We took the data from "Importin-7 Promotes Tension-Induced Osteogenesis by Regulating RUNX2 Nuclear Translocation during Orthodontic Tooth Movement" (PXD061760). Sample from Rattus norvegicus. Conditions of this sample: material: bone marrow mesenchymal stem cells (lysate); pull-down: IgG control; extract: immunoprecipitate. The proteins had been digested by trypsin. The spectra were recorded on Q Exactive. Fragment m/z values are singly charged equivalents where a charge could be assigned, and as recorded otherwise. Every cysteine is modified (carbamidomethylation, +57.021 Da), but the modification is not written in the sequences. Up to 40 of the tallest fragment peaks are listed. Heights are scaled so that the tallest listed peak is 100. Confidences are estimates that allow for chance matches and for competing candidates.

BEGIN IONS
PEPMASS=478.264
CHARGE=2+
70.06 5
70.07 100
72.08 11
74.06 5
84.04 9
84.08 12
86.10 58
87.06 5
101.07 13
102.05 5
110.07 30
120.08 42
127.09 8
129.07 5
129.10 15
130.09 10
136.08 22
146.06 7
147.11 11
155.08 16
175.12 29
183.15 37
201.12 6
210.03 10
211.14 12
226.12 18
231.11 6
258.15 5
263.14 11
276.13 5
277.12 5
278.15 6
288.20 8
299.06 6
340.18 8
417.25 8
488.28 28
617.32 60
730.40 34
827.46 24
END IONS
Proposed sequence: AGPLEALER (0.99)
Elemental formula: C41H70N12O14
Intensity explained: 66%
Residues the ladder does not order: A1-G2, L7-E8
Fragment assignments:
immonium P	70.07
y5	617.32
immonium L/I	86.10
int PL-CO	183.15
y6	730.40
y1	175.12
y4	488.28
y7	827.46
b3	226.12
int GP	155.08
a2	101.07
int PL	211.14
immonium E-H2O	84.04
int GP-CO	127.09
int PLE	340.18
y3	417.25
immonium E	102.05
b2	129.07